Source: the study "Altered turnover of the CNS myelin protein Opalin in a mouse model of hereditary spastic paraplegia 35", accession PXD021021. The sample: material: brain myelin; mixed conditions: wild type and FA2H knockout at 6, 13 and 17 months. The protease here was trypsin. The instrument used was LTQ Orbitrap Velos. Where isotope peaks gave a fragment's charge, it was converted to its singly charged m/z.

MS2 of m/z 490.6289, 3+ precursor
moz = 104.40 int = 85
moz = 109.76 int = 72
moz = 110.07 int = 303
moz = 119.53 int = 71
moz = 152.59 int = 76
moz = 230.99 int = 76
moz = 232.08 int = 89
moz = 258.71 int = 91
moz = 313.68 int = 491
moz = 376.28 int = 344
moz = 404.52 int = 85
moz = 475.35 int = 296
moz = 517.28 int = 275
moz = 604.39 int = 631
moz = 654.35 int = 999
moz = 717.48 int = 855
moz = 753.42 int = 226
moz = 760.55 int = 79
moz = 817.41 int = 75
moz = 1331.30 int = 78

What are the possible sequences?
{"[TMT6plex]-EASHVLEVK[TMT6plex]": "confident, 99%"}

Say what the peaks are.
m/z 376.28: y1 +K[TMT6plex]
m/z 475.35: y2 +V
m/z 604.39: y3 +E
m/z 717.48: y4 +L
m/z 517.28: b3 +[TMT6plex]-EAS
m/z 654.35: b4 +H
m/z 753.42: b5 +V
m/z 110.07: Imm-H